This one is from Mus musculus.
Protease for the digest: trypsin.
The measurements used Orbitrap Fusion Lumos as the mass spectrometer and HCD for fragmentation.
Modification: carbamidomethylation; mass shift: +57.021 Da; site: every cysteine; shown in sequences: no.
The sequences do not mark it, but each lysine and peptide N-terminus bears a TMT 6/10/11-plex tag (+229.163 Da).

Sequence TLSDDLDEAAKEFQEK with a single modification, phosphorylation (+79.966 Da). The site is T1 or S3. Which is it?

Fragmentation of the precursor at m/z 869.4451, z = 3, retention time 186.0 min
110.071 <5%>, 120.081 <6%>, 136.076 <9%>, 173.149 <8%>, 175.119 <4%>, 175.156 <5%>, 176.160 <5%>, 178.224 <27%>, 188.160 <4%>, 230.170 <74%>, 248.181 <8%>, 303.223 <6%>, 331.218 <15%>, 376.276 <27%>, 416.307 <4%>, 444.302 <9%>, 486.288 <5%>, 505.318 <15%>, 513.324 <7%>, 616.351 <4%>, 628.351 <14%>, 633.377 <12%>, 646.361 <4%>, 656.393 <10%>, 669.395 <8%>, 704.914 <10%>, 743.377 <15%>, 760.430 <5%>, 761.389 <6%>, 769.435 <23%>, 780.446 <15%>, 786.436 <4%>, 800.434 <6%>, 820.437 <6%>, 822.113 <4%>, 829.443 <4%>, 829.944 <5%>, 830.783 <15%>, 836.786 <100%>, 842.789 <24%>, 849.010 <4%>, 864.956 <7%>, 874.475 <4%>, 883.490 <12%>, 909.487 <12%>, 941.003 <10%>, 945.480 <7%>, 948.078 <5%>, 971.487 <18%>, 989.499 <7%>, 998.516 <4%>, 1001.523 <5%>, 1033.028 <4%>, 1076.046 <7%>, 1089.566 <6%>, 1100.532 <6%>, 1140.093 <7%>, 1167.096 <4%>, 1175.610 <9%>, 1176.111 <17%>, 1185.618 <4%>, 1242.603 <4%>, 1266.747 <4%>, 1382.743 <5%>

Supporting ion data: b1 at 331.218 and b2 at 444.302. Fit: S3, not T1. The residue carrying it is S3: TLS(ph)DDLDEAAKEFQEK.

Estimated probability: 0.99
Peak assignments: y1 (376.276), y2 (505.318), y3 (633.377), y4 (780.446), y5 (909.487), y6 (1266.747), y7 2+ (669.395), y8 2+ (704.914), y9 2+ (769.435), y11 2+ (883.490), y12 2+ (941.003), y13 2+ (998.516), b1 (331.218), b2 (444.302), y3-NH3 (616.351), y9-H2O 2+ (760.430), y14-H3PO4 2+ (1033.028), y15-H3PO4 2+ (1089.566), b3-H3PO4 (513.324), b4-H3PO4 (628.351), b5-H3PO4 (743.377), b7-H3PO4 (971.487), b8-H3PO4 (1100.532), b10-H3PO4 (1242.603), b11-H3PO4 2+ (800.434), b12-H3PO4 2+ (864.956), a1 (303.223), a2 (416.307), precursor-H3PO4 3+ (836.786), imm(F) (120.081), whole tag (230.170)